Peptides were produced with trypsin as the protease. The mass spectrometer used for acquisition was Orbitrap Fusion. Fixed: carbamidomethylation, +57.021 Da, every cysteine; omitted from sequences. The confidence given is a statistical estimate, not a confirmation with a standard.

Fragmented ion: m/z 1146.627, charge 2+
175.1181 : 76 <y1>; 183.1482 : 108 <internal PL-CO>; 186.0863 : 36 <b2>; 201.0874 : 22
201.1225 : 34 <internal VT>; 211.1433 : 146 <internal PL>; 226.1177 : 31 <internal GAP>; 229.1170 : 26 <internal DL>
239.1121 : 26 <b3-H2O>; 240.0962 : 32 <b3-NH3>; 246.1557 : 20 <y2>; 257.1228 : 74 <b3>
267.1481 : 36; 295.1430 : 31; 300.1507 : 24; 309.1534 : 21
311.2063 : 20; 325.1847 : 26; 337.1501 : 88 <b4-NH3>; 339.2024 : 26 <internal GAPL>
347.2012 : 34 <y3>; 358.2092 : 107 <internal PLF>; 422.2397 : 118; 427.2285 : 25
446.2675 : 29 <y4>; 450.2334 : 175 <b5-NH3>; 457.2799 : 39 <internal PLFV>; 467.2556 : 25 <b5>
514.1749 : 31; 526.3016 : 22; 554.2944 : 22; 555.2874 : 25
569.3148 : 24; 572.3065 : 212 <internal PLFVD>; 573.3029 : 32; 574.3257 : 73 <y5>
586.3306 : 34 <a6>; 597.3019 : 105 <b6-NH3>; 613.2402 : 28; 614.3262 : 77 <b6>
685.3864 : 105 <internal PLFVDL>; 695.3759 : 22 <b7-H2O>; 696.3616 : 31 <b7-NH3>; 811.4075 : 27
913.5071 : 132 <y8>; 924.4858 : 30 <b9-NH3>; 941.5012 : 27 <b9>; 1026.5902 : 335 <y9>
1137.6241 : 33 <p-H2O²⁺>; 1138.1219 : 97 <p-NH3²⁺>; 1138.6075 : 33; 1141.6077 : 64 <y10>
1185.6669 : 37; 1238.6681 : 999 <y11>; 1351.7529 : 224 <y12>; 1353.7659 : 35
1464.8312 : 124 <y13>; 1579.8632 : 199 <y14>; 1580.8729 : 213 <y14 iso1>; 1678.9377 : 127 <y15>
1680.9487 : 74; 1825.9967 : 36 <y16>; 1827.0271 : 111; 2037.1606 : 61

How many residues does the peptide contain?
21 residues.

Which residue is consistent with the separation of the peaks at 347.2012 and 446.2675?
Measured gap 99.0663 versus residue mass 99.0684: a match to valine (V).

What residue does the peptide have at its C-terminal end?
Arginine, symbol R.

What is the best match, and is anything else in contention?
* QGAPLFVDLLPDLPLEQVTAR (0.90)

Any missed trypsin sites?
It has none.

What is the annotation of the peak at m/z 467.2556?
The signal at m/z 467.2556 is annotated b5: the first 5 residues (QGAPL), charge 1+.

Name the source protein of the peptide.
NAD(FAD)-utilizing dehydrogenase (SPO3436, Q5LMX6, Ruegeria pomeroyi), residues 248 to 268.

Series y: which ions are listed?
y1, y2, y3, y4, y5, y8, y9, y10, y11, y12, y13, y14, y15 and y16.